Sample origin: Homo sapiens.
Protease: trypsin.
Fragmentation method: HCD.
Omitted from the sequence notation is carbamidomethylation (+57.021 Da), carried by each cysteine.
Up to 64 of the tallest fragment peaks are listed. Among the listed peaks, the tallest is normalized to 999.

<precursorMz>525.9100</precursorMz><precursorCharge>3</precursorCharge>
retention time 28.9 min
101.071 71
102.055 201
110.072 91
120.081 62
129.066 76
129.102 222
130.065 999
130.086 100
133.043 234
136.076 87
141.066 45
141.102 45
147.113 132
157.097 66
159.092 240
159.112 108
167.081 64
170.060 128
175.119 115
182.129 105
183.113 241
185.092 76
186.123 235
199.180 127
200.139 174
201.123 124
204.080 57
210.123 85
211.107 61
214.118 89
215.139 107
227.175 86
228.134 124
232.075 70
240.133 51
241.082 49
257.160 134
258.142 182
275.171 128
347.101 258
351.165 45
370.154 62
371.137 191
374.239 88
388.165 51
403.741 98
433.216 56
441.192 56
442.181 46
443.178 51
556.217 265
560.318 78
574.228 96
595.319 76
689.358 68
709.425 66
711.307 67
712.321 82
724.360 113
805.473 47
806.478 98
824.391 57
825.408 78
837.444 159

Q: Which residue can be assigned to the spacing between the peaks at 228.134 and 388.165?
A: Between the peaks lies a gap of 160.031, matching cysteine (C) with carbamidomethylation, for which the residue mass is 160.031.

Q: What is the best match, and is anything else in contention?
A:
1) QVCADPSEEWVQK [secure]

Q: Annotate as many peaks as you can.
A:
* 556.217 = b5-H2O
* 347.101 = int(CAD)
* 159.092 = immonium W
* 133.043 = immonium C(cam)
* 129.102 = y1-H2O
* 102.055 = immonium E
* 371.137 = b3-NH3
* 258.142 = y2-NH3
* 200.139 = a2
* 257.160 = y2-H2O
* 147.113 = y1
* 275.171 = y2
* 228.134 = b2
* 130.086 = y1-NH3
* 574.228 = b5
* 374.239 = y3
* 210.123 = b2-H2O
* 560.318 = y4
* 101.071 = a1
* 689.358 = y5
* 370.154 = b3-H2O
* 211.107 = b2-NH3
* 441.192 = b4-H2O
* 388.165 = b3
* 443.178 = int(PSEE)

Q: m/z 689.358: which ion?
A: Ion: y5. m/z: 689.358. Corresponds to the last 5 residues (EWVQK), charge 1+.

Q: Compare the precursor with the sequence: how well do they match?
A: Computed m/z 525.9084, giving +3.0 ppm error.

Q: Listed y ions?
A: y1, y2, y3, y4 and y5.

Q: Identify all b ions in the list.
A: b2, b3 and b5.